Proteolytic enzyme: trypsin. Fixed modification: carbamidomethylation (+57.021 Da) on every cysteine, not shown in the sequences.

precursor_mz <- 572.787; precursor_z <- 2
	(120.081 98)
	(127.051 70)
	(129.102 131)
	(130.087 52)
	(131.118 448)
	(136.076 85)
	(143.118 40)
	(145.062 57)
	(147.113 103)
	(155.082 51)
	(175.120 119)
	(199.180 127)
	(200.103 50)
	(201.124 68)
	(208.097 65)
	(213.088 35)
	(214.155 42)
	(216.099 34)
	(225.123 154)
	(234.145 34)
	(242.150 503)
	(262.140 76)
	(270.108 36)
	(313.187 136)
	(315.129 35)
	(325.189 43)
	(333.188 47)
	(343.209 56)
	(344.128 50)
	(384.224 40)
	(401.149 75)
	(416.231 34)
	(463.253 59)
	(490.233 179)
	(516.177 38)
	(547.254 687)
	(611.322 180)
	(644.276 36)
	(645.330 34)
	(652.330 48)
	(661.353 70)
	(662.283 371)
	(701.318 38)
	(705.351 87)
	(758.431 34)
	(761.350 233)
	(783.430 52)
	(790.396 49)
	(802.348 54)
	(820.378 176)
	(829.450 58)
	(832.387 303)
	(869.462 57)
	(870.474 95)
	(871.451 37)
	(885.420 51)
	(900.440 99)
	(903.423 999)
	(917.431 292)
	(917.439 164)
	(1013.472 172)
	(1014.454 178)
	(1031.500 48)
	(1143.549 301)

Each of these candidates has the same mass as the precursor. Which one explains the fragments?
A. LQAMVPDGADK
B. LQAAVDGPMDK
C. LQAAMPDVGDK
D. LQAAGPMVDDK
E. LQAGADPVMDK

B; LQAAVDGPMDK. The number of matched b and y ions is 7 for A, 11 for B, 9 for C, 9 for D and 7 for E.

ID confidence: near certain
Ions assigned: 147.113 is y1 +K, 262.140 is y2 +D, 490.233 is y4 +PM, 547.254 is y5 +G, 662.283 is y6 +D, 761.350 is y7 +V, 832.387 is y8 +A, 903.423 is y9 +A, 242.150 is b2 +LQ, 313.187 is b3 +A, 384.224 is b4 +A, 129.102 is y1-H2O, 130.087 is y1-NH3, 644.276 is y6-H2O, 885.420 is y9-H2O, 1013.472 is y10-H2O, 1014.454 is y10-NH3, 225.123 is b2-NH3, 214.155 is a2, 155.082 is internal-GP, 200.103 is internal-QA, 270.108 is internal-DGP, 344.128 is internal-PMD, 401.149 is internal-DGPM
Apparently also in the isolation window: ILPDGTVDGTR [z=2] - 175.120 is y1, 333.188 is y3, 705.351 is y7, 820.378 is y8, 917.431 is y9